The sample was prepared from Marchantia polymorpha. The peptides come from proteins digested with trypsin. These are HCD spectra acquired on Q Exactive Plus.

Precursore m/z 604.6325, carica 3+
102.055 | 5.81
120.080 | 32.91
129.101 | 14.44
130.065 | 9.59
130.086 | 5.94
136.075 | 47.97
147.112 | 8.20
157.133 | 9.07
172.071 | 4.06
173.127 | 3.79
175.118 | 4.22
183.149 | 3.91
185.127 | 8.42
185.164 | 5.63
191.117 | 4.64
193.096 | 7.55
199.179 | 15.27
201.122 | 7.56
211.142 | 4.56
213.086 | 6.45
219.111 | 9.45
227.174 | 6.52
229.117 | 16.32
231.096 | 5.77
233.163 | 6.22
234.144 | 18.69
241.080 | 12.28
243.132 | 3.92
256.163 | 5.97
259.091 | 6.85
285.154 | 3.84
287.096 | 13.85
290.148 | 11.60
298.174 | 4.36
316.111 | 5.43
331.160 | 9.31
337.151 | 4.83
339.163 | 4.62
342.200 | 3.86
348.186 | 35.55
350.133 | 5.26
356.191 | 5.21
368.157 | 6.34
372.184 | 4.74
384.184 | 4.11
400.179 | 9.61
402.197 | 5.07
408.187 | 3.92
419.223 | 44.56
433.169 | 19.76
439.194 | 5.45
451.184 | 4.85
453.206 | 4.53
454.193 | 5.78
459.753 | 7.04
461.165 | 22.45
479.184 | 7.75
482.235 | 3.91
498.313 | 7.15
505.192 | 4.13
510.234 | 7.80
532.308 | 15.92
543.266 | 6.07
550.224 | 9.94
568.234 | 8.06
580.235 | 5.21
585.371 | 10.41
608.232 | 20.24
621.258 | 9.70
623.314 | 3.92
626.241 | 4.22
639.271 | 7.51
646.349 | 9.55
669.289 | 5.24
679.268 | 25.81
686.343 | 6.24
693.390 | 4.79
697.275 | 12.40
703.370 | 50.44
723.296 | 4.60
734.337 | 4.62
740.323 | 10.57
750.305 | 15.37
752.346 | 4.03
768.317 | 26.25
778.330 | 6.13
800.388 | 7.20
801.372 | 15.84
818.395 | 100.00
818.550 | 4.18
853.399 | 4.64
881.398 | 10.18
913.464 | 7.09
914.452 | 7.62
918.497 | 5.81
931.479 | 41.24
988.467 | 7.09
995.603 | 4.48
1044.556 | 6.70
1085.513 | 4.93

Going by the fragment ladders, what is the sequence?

The neutral mass of the precursor (m/z 604.6325, 3+) is 1810.876 Da.

With water plus a proton (19.018) as the starting point, the y ladder from the C-terminus reads:
y1 147.112: +128.094 = K
y2 234.144: +87.032 = S
y3 348.186: +114.042 = N
y4 419.223: +71.037 = A
y5 532.308: +113.085 = L/I
y6 646.349: +114.041 = N
y7 703.370: +57.021 = G
y8 818.395: +115.025 = D
y9 931.479: +113.084 = L/I
y10 1044.556: +113.077 = L/I
From the last y ion to the whole peptide (MH+): 767.33 = a gap, not read here

b ions in order from the N-terminus, measured from a proton (1.007):
b2 259.091: +258.084 = maybe E + E
b3 316.111: +57.020 = G
b5 626.241: +310.130 = possibly F + Y (order not shown)
b6 697.275: +71.034 = A
b7 768.317: +71.042 = A
b8 881.398: +113.081 = L/I

These steps get as far as [258.084]G[310.130]AALLDGNLANSK, leaving the gaps open. L is written for L/I.

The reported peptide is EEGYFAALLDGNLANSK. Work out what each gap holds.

258.084 Da is EE, whose residues add up to 258.085.
310.130 Da is YF, whose residues add up to 310.132.
The peptide's calculated mass is 1810.874 Da.

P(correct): 99%
Assignments: a1 (102.055) | F immonium (120.080) | y1-H2O (129.101) | y1-NH3 (130.086) | Y immonium (136.075) | y1 (147.112) | internal-AL-CO (157.133) | internal-GN (172.071) | internal-AL (185.127) | internal-FA-CO (191.117) | internal-LL-CO (199.179) | internal-LD-CO (201.122) | internal-FA (219.111) | internal-LL (227.174) | internal-LD (229.117) | a2 (231.096) | y2 (234.144) | b2-H2O (241.080) | internal-AAL (256.163) | b2 (259.091) | internal-GNL (285.154) | internal-DGN (287.096) | internal-FAA (290.148) | b3 (316.111) | y3-NH3 (331.160) | internal-LLD (342.200) | y3 (348.186) | internal-EGY (350.133) | internal-GNLA (356.191) | internal-GYF (368.157) | internal-LDGN (400.179) | y4-NH3 (402.197) | y4 (419.223) | internal-GYFA (439.194) | b4-H2O (461.165) | y5 (532.308) | b5-H2O (608.232) | b5 (626.241) | y6 (646.349) | a6 (669.289) | b6-H2O (679.268) | y7-NH3 (686.343) | b6 (697.275) | y7 (703.370) | a7 (740.323) | b7-H2O (750.305) | b7 (768.317) | y8-H2O (800.388) | y8-NH3 (801.372) | y8 (818.395) | a8 (853.399) | b8 (881.398) | y9-H2O (913.464) | y9-NH3 (914.452) | y9 (931.479) | y10 (1044.556)